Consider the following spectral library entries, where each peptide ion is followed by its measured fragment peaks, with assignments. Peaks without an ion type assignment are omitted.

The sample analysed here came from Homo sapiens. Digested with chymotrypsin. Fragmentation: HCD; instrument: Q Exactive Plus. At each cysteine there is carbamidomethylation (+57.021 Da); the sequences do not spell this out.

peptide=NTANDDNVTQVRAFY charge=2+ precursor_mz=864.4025
101.07 10 imm Q
120.08 21 imm F
136.08 21 imm Y
182.08 8 y1
186.09 8 internal-AN
188.10 35 a2
191.12 6 internal-AF-CO
198.09 14 b2-H2O
199.07 7 b2-NH3
201.12 9 internal-VT
216.10 79 b2
219.11 6 internal-AF
230.11 8 internal-TQ
269.12 18 b3-H2O
270.11 6 b3-NH3
287.13 17 b3
329.15 9 y2
401.18 8 b4
459.15 5 internal-NDDN
499.18 5 b5-NH3
556.29 60 y4
614.20 6 b6-NH3
655.35 39 y5
783.41 29 y6
827.32 10 b8-NH3
855.40 6 p-H2O++
866.44 5 y7-H2O
884.46 100 y7
983.53 28 y8
1097.57 32 y9
1212.60 23 y10
1327.63 26 y11
1441.67 44 y12
1495.66 6 y13-NH3
1512.70 23 y13
How sure: very strong

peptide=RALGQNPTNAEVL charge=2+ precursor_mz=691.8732
101.07 5 imm Q
102.06 11 imm E
132.10 11 y1
186.09 10 internal-GQ
199.11 4 internal-PT
201.09 14 internal-AE
231.17 23 y2
295.14 4 internal-NPT-H2O
300.16 4 internal-AEV
313.15 6 internal-NPT
315.13 10 internal-NAE
341.23 8 b3
384.19 7 internal-PTNA
410.72 15 b8-H2O++
419.73 5 b8++
467.75 13 b9-H2O++
476.75 13 b9++
503.26 7 b10-H2O++
503.76 15 b10-NH3++
512.27 100 b10++
513.23 13 internal-PTNAE
526.31 15 b5
567.79 8 b11-H2O++
568.28 18 b11-NH3++
576.79 14 b11++
612.36 8 a6
623.33 4 b6-NH3
626.32 4 b12++
640.35 58 b6
682.86 5 p-H2O++
820.44 4 b8-H2O
838.45 15 b8
924.50 17 a9
952.50 18 b9
995.53 9 a10
1023.54 17 b10
1135.55 8 b11-NH3
1152.57 71 b11
How sure: very strong

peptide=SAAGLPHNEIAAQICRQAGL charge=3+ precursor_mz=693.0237
101.07 16 imm Q
110.07 8 imm H
115.09 8 internal-AA-CO
131.08 71 a2
132.10 37 y1
143.08 11 internal-AA
159.08 69 b2
171.11 12 y2-H2O
189.12 35 y2
200.10 16 internal-AQ
230.11 13 b3
235.12 19 internal-PH
242.15 6 y3-H2O
269.12 8 b4-H2O
271.14 9 internal-AAQ
287.13 17 b4
372.22 15 a5
382.21 6 b5-H2O
400.22 10 b5
409.22 5 y7++
439.21 8 b9++
478.20 13 internal-PHNE
495.75 9 b10++
531.27 10 b11++
544.32 21 y5
558.28 6 b12-NH3++
591.29 17 internal-PHNEI
634.33 5 b7
662.32 13 internal-PHNEIA
687.33 6 y6-NH3
704.35 100 y6
790.90 5 y14++
817.43 78 y7
830.43 9 y15-H2O++
830.92 17 y15-NH3++
839.42 25 y15++
877.41 34 b9
909.46 15 b17++
924.48 7 y17++
928.47 12 y8-NH3
944.97 14 b18++
945.49 53 y8
959.99 17 y18++
973.49 16 b19++
990.50 25 b10
1016.53 30 y9
1061.53 24 b11
1070.54 9 y10-NH3
1087.57 30 y10
1132.57 18 b12
1260.63 15 b13
1443.73 7 y13
How sure: very strong

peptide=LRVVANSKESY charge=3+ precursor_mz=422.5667
101.11 4 imm K
102.06 5 imm E
136.08 100 imm Y
182.08 49 y1
234.67 7 b4++
253.17 23 b2-NH3
269.11 7 y2
270.19 29 b2
327.17 6 internal-SKE-H2O
341.27 10 a3
345.18 8 internal-SKE
369.26 42 b3
380.15 4 y3-H2O
459.22 10 internal-NSKE
468.33 62 b4
490.29 10 b9-H2O++
499.29 8 b9++
511.37 11 a5
526.24 5 y4
533.80 5 b10-H2O++
534.29 7 b10-NH3++
539.37 36 b5
542.81 12 b10++
595.27 5 y5-H2O
613.28 18 y5
653.41 13 b6
710.30 8 y6-NH3
727.32 10 y6
740.45 13 b7
781.33 8 y7-NH3
How sure: very strong

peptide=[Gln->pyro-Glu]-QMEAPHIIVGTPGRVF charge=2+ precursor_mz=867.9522
101.07 4 imm Q
102.06 8 imm E
110.07 14 imm H
120.08 21 imm F
166.09 8 y1
201.09 6 internal-EA
207.12 17 internal-PH-CO
235.12 32 internal-PH
243.08 9 b2
348.20 11 internal-PHI
372.12 19 b3
443.16 12 b4
461.29 7 internal-PHII
560.36 5 internal-PHIIV
575.33 41 y5
598.35 12 y11++
637.87 5 y12-H2O++
646.88 31 y12++
649.27 18 a6
676.38 8 y6
677.27 77 b6
682.40 9 y13++
733.40 66 y7
735.88 11 b14++
762.36 25 a7
785.41 9 b15++
790.35 52 b7
832.47 65 y8
858.95 15 p-H2O++
903.44 38 b8
945.55 100 y9
1002.51 24 b9
1058.64 41 y10
1142.58 6 b11-H2O
1160.59 7 b11
1195.69 14 y11
1292.74 17 y12
How sure: very strong